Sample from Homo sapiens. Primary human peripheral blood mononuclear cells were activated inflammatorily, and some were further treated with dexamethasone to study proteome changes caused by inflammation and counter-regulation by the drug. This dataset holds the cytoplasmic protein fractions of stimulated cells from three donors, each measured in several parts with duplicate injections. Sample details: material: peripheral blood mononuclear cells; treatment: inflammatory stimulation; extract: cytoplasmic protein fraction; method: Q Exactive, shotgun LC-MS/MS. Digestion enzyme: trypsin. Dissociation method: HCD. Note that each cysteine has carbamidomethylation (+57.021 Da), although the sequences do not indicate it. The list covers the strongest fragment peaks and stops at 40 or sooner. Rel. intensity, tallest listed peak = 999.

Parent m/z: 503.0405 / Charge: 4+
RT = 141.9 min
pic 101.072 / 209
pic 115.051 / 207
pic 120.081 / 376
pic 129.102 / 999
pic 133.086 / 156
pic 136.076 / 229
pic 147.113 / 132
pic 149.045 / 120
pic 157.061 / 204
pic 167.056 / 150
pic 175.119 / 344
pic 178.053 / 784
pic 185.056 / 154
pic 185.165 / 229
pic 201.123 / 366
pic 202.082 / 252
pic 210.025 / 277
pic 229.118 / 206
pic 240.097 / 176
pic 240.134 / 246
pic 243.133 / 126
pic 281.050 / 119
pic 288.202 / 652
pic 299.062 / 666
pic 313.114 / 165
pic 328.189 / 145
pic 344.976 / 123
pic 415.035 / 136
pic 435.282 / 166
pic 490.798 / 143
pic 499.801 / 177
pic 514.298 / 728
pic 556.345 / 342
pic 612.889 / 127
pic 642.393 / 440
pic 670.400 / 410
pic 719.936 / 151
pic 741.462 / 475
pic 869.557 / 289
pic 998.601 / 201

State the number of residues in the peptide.
Length: 17 residues.

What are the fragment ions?
175.119	y1 +R
288.202	y2 +I
514.298	y4 +PE
642.393	y5 +K
741.462	y6 +V
869.557	y7 +K
435.282	y7++
998.601	y8 +E
499.801	y8++
556.345	y9++ +I
612.889	y10++ +I
670.400	y11++ +D
719.936	y12++ +V
202.082	b2 +SN
490.798	y8-H2O++
185.056	b2-NH3
313.114	b3-NH3
201.123	internal DI-CO
229.118	internal DI
243.133	internal IE
328.189	internal LVD
101.072	imm(Q)

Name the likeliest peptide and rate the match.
{"SNQQLVDIIEKVKPEIR": "99%"}

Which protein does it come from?
Proteasome activator complex subunit 3 (PSME3, P61289), residues 111 to 127.

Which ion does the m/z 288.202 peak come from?
You are looking at y2 at m/z 288.202, which corresponds to the last 2 residues (IR), charge 1+.